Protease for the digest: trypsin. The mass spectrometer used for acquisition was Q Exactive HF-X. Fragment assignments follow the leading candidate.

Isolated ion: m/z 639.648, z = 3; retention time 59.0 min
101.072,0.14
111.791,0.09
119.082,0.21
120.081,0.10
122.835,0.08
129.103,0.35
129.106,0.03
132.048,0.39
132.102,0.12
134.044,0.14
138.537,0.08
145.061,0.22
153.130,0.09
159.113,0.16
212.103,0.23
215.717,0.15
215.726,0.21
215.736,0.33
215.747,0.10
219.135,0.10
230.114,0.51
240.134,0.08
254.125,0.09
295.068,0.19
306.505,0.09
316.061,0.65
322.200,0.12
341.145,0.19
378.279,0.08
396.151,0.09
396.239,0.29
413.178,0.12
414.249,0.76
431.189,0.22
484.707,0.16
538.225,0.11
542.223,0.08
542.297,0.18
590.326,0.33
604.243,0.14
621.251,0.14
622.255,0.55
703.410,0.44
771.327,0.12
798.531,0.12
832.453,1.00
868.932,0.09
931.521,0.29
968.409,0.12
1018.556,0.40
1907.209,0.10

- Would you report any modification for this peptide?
  Modifications to report: none.

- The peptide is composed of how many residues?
  17 residues long.

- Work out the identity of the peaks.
    132.10 y1 +L
  219.14 y2 +S
  590.33 y5 +NRT
  703.41 y6 +L
  832.45 y7 +E
  931.52 y8 +V
  1018.56 y9 +S
  230.11 b2 +TQ
  431.19 b4 +SN
  771.33 b7 +PNE
  212.10 b2-H2O
  413.18 b4-H2O
  968.41 b9-H2O
  341.15 internal-PNE
  101.07 imm(Q)

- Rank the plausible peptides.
  TQSNPNEQSVELNRTSL (prob. 0.99)

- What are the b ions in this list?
  b2, b4 and b7.

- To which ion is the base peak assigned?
  The peak at m/z 832.453 is the ion y7, which here means the last 7 residues (ELNRTSL), charge 1+.

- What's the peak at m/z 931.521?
  m/z 931.521 is due to y8, that is, the last 8 residues (VELNRTSL), charge 1+.